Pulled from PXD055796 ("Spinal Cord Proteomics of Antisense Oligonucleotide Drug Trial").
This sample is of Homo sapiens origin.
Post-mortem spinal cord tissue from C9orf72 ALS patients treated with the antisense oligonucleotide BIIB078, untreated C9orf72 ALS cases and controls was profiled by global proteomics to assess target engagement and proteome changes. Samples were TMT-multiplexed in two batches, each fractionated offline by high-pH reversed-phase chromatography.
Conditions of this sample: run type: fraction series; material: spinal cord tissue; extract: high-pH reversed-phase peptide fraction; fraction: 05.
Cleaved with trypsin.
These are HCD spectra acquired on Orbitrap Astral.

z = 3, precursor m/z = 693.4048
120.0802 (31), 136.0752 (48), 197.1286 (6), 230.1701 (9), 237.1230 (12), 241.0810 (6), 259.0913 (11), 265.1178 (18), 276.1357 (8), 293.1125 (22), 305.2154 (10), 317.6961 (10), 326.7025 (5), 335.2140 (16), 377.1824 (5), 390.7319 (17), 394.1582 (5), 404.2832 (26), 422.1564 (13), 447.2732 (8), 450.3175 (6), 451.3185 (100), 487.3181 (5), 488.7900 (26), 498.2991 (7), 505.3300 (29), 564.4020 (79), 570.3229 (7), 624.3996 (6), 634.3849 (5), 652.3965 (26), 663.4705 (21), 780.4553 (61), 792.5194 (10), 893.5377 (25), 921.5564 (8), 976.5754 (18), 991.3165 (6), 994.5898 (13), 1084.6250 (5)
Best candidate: [TMTpro]-VTFQLTYEEVLK[TMTpro], 99%
Modified residues: a TMTpro tag on the N-terminus and a TMTpro tag on K12; Elemental formula: C85[13C]14H158N16[15N]4O27; Monoisotopic mass: 2077.1956 Da; Cleavages seen: 11 of 11; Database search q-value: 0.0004; Protein match: Inter-alpha-trypsin inhibitor heavy chain H1 (ITIH1, P19827); Organism: Homo sapiens; Observed mass: 2077.193 Da; Stretches of unproven order: none
Matched peaks:
451.3185  y1
564.4020  y2
663.4705  y3
792.5194  y4
921.5564  y5
1084.6250  y6
404.2832  b1
505.3300  b2
652.3965  b3
780.4553  b4
893.5377  b5
994.5898  b6
487.3181  b2-H2O
634.3849  b3-H2O
976.5754  b6-H2O
624.3996  a3
237.1230  int TY-CO
241.0810  int EE-H2O
259.0913  int EE
265.1178  int TY
276.1357  int FQ
293.1125  int YE
377.1824  int TFQ
394.1582  int TYE
422.1564  int YEE
120.0802  Imm-F
136.0752  Imm-Y
305.2154  tag ion